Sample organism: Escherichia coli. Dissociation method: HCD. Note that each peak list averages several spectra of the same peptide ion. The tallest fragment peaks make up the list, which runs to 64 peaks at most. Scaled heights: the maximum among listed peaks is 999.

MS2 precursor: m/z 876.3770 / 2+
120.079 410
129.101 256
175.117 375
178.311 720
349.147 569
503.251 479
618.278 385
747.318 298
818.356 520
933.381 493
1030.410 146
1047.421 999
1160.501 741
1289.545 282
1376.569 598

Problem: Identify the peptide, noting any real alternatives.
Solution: GNGFSELNDAEDQAER - very strong, 99%

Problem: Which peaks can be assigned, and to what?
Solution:
* 120.079 = imm. F
* 175.117 = y(1)
* 503.251 = y(4)
* 618.278 = y(5)
* 747.318 = y(6)
* 818.356 = y(7)
* 933.381 = y(8)
* 1047.421 = y(9)
* 1160.501 = y(10)
* 1289.545 = y(11)
* 1376.569 = y(12)

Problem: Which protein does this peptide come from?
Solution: Lysine--tRNA ligase, heat inducible (lysU, P0A8N5), residues 424 to 439.

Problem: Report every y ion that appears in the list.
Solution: y1, y4, y5, y6, y7, y8, y9, y10, y11 and y12.

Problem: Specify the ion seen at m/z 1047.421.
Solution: The peak at m/z 1047.421 comes from y(9), that is, the last 9 residues (NDAEDQAER), charge 1+.